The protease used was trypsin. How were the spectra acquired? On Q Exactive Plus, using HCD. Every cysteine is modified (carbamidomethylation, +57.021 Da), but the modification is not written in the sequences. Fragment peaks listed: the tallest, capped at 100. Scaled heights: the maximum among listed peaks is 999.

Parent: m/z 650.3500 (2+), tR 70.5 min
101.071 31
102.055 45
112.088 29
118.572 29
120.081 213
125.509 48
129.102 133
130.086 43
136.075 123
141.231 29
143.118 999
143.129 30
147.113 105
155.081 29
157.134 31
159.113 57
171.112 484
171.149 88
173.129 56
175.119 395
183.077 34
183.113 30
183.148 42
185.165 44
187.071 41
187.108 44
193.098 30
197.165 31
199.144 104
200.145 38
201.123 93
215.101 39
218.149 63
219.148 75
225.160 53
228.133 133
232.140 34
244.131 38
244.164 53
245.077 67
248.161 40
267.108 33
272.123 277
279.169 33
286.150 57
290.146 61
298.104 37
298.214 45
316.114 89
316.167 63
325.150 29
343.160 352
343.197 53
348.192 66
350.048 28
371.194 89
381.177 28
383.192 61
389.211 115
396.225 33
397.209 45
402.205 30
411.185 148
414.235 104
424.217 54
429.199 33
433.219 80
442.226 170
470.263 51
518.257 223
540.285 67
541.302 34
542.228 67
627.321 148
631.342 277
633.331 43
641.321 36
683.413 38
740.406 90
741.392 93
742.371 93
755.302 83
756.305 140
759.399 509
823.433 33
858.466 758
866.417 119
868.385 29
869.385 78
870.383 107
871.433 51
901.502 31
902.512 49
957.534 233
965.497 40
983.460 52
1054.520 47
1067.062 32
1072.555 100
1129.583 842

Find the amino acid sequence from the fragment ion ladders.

Given a precursor m/z of 650.3500 and a charge of 2+, the neutral mass equals 1298.685 Da.

Beginning at water plus a proton (19.018), read the y ions from the C-terminus:
y1 175.119: +156.101 = R
y2 290.146: +115.027 = D
y3 389.211: +99.065 = V
y4 518.257: +129.046 = E
y5 631.342: +113.085 = L/I
y6 759.399: +128.057 = Q
y7 858.466: +99.067 = V
y8 957.534: +99.068 = V
y9 1072.555: +115.021 = D
y10 1129.583: +57.028 = G
Step from the final y ion to the whole peptide (MH+): 170.11 = possibly A + V, or G + L/I (order not shown)

b series (read from the N-terminus; start 1.007, a proton):
b2 171.112: +170.105 = possibly A + V, or G + L/I (order not shown)
b3 228.133: +57.021 = G
b4 343.160: +115.027 = D
b5 442.226: +99.066 = V
b6 541.302: +99.076 = V

These singly charged ions give only part of the sequence: [170.105]GDVVQLEVDR. L stands for leucine or isoleucine, which have the same mass.

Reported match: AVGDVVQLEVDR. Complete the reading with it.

AV weighs 170.106, for the gap of 170.105.
Its calculated mass is 1298.683 Da, and the precursor gives 1298.685.

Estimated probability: 0.99
Ion assignments:
175.12,y1
290.15,y2
389.21,y3
518.26,y4
631.34,y5
759.40,y6
858.47,y7
957.53,y8
1072.56,y9
1129.58,y10
171.11,b2
228.13,b3
343.16,b4
442.23,b5
541.30,b6
741.39,y6-H2O
742.37,y6-NH3
371.19,y6-H2O^2
470.26,y8-H2O^2
325.15,b4-H2O
424.22,b5-H2O
143.12,a2
414.24,a5
171.15,internal VV-CO
187.11,internal DV-CO
199.14,internal VV
215.10,internal DV
272.12,internal VGD
101.07,immonium Q
102.06,immonium E
112.09,immonium R-NH3
200.15,internal VV+i